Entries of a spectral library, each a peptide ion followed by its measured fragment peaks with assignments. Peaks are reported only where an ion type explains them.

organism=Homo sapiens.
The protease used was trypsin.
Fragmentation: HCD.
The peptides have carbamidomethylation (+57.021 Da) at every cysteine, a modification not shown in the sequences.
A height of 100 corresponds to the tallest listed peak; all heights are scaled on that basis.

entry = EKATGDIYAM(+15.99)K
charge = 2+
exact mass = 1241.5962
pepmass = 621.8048
129.102;100.0 (y1-H2O)
130.087;5.2 (y1-NH3)
147.113;13.6 (y1)
200.139;1.7 (internal KA)
219.080;2.1 (internal AM(+15.99))
230.151;5.6 (a2)
240.134;92.1 (b2-H2O)
258.145;13.7 (b2)
294.147;21.4 (y2)
301.185;7.8 (a3)
311.171;23.6 (b3-H2O)
329.182;34.5 (b3)
365.185;19.6 (y3)
412.217;10.8 (b4-H2O)
430.230;5.9 (b4)
464.250;5.9 (y4-CH4SO)
525.285;6.4 (y10-CH4SO++)
528.248;21.3 (y4)
557.284;18.4 (y10++)
577.336;6.1 (y5-CH4SO)
584.268;7.0 (b6-H2O)
589.807;24.5 (precursor-CH4SO++)
602.282;1.9 (b6)
612.800;79.7 (precursor-H2O++)
641.331;19.1 (y5)
697.354;2.2 (b7-H2O)
749.384;16.9 (y7-CH4SO)
756.359;6.9 (y6)
813.381;29.0 (y7)
850.429;23.6 (a8)
860.417;2.1 (b8-H2O)
878.426;2.1 (b8)
914.429;38.4 (y8)
921.468;39.9 (a9)
931.447;4.6 (b9-H2O)
949.455;1.7 (b9)
985.467;63.8 (y9)
1032.497;1.9 (b10-CH4SO)
END
Posterior probability: 99%

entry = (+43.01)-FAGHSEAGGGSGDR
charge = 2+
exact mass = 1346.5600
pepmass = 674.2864
191.081;8.7 (b1)
195.087;8.1 (internal GH)
225.098;3.2 (internal HS)
262.118;7.6 (b2)
266.124;4.4 (internal AGH)
319.140;2.6 (b3)
353.155;2.2 (internal AGHS)
428.203;11.8 (a4)
434.197;2.0 (y4)
456.198;16.0 (b4)
491.219;3.4 (y5)
506.214;13.8 (y11-H2O++)
515.220;36.9 (y11++)
534.725;9.8 (y12-H2O++)
543.230;7.9 (b5)
543.730;31.5 (y12++)
548.241;6.7 (y6)
570.243;12.2 (y13-H2O++)
579.248;42.6 (y13++)
605.262;27.2 (y7)
654.259;4.2 (b6-H2O)
665.279;21.5 (precursor-H2O++)
665.774;37.7 (precursor-NH3++)
672.271;6.7 (b6)
676.299;35.2 (y8)
743.305;5.1 (b7)
787.333;2.8 (y9-H2O)
805.341;34.6 (y9)
874.362;6.3 (y10-H2O)
892.373;100.0 (y10)
1029.429;11.3 (y11)
1086.453;15.1 (y12)
1157.496;3.8 (y13)
1173.443;2.4 (b13)
END
Posterior probability: 99%